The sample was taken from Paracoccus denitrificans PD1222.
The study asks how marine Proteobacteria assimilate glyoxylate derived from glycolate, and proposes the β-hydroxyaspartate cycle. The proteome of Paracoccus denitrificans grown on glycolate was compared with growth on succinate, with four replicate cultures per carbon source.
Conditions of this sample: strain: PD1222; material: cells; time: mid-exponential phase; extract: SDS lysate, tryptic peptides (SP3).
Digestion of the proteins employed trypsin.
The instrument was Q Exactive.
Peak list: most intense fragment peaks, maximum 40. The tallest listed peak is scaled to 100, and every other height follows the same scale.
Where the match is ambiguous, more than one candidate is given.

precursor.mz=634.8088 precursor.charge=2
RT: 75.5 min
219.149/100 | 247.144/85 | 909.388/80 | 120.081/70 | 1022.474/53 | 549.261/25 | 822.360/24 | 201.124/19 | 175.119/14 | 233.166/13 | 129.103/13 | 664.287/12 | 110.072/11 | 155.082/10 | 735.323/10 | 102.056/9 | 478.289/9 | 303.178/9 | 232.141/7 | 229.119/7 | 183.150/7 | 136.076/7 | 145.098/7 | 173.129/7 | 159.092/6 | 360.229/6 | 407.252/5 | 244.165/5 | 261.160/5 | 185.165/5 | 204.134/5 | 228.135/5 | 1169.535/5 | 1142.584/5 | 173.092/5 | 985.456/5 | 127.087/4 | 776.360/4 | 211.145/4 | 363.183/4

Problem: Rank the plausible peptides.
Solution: VFISSADWMGR (very strong, 99%)

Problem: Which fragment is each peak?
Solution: 120.08 is imm(F), 159.09 is imm(W), 173.13 is IS-CO internal, 175.12 is y1, 201.12 is IS internal, 219.15 is a2, 232.14 is y2, 233.17 is FI-CO internal, 247.14 is b2, 261.16 is FI internal, 360.23 is b3, 363.18 is y3, 549.26 is y4, 664.29 is y5, 735.32 is y6, 822.36 is y7, 909.39 is y8, 1022.47 is y9, 1169.54 is y10

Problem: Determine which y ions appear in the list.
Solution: y1, y2, y3, y4, y5, y6, y7, y8, y9 and y10.

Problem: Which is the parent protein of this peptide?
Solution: Polyphosphate kinase (ppk, A1B1L3), residues 623 to 633 (other genes whose proteins hold it: 1).

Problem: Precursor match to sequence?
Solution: With a calculated m/z of 634.8082, the error comes to +0.9 ppm.

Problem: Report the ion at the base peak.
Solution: m/z: 219.149 | Ion: a2 | Description: the first 2 residues (VF), charge 1+, minus CO